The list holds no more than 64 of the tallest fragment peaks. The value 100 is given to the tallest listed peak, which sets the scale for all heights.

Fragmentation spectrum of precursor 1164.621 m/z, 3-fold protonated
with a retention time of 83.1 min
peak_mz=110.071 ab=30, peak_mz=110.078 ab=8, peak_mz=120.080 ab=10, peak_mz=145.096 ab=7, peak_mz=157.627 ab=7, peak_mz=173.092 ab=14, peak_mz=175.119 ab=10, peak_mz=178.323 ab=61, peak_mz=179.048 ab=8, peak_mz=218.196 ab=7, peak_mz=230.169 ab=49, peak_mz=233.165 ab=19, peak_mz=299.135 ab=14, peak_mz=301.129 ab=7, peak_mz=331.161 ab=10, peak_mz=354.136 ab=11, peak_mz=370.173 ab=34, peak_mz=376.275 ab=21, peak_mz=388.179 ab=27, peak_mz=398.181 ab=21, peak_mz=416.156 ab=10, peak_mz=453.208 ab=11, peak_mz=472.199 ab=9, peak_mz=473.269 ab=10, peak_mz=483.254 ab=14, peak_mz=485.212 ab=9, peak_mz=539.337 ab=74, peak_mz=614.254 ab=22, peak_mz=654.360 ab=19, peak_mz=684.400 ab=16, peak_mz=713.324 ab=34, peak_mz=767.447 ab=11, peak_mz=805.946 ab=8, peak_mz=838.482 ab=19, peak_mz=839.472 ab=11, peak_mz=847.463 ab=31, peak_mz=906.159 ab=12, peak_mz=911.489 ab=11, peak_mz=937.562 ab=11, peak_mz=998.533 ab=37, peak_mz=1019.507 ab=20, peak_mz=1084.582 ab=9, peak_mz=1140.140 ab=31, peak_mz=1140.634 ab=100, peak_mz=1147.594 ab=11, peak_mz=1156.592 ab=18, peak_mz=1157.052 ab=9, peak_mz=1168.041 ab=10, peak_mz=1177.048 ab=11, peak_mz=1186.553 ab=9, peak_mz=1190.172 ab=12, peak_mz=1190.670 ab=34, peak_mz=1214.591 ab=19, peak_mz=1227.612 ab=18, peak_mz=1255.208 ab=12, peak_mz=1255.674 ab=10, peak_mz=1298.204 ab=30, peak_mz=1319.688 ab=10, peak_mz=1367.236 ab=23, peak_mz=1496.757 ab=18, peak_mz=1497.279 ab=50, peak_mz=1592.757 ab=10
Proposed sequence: TAASGIPYHSEVPVSLK[TMT6plex]EAVC[Carbamidomethyl]EVALDYK[TMT6plex]
Reliability: high, 90%
Also possible: n/a
PTMs: a TMT 6/10/11-plex tag on K17, carbamidomethylation on C21 and a TMT 6/10/11-plex tag on K28 | Calculated mass: 3490.8424 Da | Explained intensity: 38% | Backbone bonds with an ion: 10 of 27 | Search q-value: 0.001 | Source protein: Spectrin beta chain, non-erythrocytic 1 (SPTBN1, Q01082) | Location: 2242-2269 | Taxon: Homo sapiens | Observed mass: 3490.841 Da | Residues the ladder does not order: T1-A2, A3-S4, I6-V12, P13-E22
Explained peaks: imm(H) 110.07; a2 145.10; b2 173.09; whole tag 230.17; b4 331.16; b5-H2O 370.17; y1 376.28; b5 388.18; internal PYH 398.18; internal HSEV 453.21; b6-H2O 483.25; internal PYHS 485.21; y2 539.34; internal PYHSE 614.25; y3 654.36; internal PYHSEV 713.32; y4 767.45; y5 838.48; y6 937.56; y16(2+) 1140.14

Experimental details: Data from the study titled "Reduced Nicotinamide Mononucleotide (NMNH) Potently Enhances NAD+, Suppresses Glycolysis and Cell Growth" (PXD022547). Organism: Homo sapiens. enzyme=trypsin. Precursors were fragmented using HCD; instrument: Orbitrap Fusion Lumos.